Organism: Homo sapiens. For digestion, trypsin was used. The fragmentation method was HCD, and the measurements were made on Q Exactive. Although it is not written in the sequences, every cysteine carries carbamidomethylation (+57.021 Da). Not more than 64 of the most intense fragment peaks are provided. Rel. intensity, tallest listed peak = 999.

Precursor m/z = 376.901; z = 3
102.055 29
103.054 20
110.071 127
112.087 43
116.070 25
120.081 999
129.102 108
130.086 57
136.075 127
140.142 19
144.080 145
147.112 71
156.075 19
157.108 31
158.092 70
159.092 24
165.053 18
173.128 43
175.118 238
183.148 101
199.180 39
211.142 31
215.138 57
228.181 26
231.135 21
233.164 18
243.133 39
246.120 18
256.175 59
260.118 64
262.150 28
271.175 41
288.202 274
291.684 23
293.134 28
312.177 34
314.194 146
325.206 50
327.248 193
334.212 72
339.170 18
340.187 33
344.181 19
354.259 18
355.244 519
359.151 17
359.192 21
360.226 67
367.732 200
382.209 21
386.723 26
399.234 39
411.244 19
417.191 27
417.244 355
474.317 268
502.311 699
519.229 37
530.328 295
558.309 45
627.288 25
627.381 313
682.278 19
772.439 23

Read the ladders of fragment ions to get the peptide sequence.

The precursor's neutral mass is 1127.681 Da, given m/z 376.901 and charge 3+.

y ladder (C-terminus first), start = water + proton (19.018):
y1 175.118: +156.100 = R
y2 288.202: +113.084 = L/I
y3 417.244: +129.042 = E
y4 530.328: +113.084 = L/I
y5 627.381: +97.053 = P
The whole peptide (MH+) lies 501.31 above the last y ion, matching an open gap

b ions in order from the N-terminus, measured from a proton (1.007):
b2 256.175: +255.168 = a gap (could be R + V, in either order)
b3 355.244: +99.069 = V
b4 502.311: +147.067 = F

These singly charged ions give only part of the sequence: [255.168 Da]VFPLELR. Each L may be isoleucine.

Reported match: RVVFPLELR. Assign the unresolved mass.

255.168: RV, 255.170 by calculation
Whole peptide: calculated 1127.682 Da, measured 1127.681.

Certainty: 0.99
Explained peaks: 120.081 (b2-NH3++); 502.311 (b4); 355.244 (b3); 417.244 (y3); 627.381 (y5); 530.328 (y4); 288.202 (y2); 474.317 (a4); 175.118 (y1); 327.248 (a3); 314.194 (y5++); 183.148 (int PL-CO); 158.092 (y1-NH3); 256.175 (b2); 215.138 (int LE-CO); 112.087 (R-NH3 immonium); 271.175 (y2-NH3); 243.133 (int LE); 399.234 (y3-H2O); 340.187 (int PLE); 157.108 (y1-H2O); 211.142 (int PL); 102.055 (E immonium); 228.181 (a2)